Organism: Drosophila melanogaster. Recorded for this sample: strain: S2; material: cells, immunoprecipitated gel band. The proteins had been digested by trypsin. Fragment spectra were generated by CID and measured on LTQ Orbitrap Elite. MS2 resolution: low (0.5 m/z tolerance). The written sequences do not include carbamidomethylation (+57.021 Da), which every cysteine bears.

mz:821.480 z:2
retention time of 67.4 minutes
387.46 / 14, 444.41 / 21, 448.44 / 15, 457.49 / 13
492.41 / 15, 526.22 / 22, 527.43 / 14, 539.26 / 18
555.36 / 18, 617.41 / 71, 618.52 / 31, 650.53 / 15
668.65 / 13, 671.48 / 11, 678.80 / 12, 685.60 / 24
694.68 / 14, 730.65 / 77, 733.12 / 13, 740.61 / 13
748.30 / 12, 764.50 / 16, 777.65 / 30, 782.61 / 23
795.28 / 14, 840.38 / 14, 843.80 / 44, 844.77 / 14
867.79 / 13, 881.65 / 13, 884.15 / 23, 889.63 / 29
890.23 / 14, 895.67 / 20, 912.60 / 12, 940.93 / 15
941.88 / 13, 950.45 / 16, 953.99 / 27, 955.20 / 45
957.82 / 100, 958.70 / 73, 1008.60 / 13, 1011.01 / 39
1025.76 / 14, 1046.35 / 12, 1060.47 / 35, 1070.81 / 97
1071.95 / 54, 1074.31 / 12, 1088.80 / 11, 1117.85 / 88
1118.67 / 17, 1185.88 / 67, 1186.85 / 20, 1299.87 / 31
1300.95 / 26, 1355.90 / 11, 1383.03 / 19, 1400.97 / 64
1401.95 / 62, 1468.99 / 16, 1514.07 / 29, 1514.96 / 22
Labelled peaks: y3 (387.46), y5 (617.41), y6 (730.65), y7 (843.80), y8 (957.82), y9 (1070.81), y10 (1185.88), y11 (1299.87), y11 2+ (650.53), y12 (1400.97), y13 (1514.07), b4 (457.49), b6 (685.60), b8 (912.60), b9 (1025.76), b7-NH3 (782.61), b8-NH3 (895.67), y5 iso1 (618.52), y7 iso1 (844.77), y8 iso1 (958.70), y9 iso1 (1071.95), y10 iso1 (1186.85), y11 iso1 (1300.95), y12 iso1 (1401.95), y13 iso1 (1514.96)
Plausible peptides:
1. KLTNDINLITEVLR: 99%
Monoisotopic mass: 1640.9461 Da; Share of listed intensity explained: 57%; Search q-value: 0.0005; Species: Drosophila melanogaster; Precursor neutral mass: 1640.945 Da